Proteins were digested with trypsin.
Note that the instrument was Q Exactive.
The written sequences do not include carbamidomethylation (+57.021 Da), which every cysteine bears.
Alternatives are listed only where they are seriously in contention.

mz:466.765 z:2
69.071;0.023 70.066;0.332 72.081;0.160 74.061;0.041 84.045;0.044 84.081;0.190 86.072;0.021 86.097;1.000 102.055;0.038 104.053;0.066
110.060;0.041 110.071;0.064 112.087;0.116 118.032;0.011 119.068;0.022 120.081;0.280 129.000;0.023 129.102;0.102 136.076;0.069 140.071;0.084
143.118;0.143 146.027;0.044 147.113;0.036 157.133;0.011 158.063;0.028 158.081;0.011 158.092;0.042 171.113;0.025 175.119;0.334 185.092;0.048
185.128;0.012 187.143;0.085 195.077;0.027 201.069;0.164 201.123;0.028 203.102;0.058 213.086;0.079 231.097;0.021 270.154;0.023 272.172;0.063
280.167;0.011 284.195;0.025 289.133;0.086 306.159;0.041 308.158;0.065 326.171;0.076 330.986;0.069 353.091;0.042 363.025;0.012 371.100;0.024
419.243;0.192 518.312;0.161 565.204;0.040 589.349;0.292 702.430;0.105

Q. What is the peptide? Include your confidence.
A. ETIAVIMR, probability 0.99

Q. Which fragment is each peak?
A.
175.119,y1
306.159,y2
419.243,y3
518.312,y4
589.349,y5
702.430,y6
231.097,b2
158.092,y1-NH3
289.133,y2-NH3
213.086,b2-H2O
326.171,b3-H2O
102.055,a1
203.102,a2
143.118,int. AV-CO
157.133,int. IA-CO
171.113,int. AV
185.128,int. IA
284.195,int. IAV
72.081,V immonium
74.061,T immonium
84.045,E-H2O immonium
86.097,L/I immonium
104.053,M immonium
112.087,R-NH3 immonium

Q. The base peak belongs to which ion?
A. The ion observed at m/z 86.097 is L/I immonium. It represents the immonium ion of leucine or isoleucine.

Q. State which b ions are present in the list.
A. b2.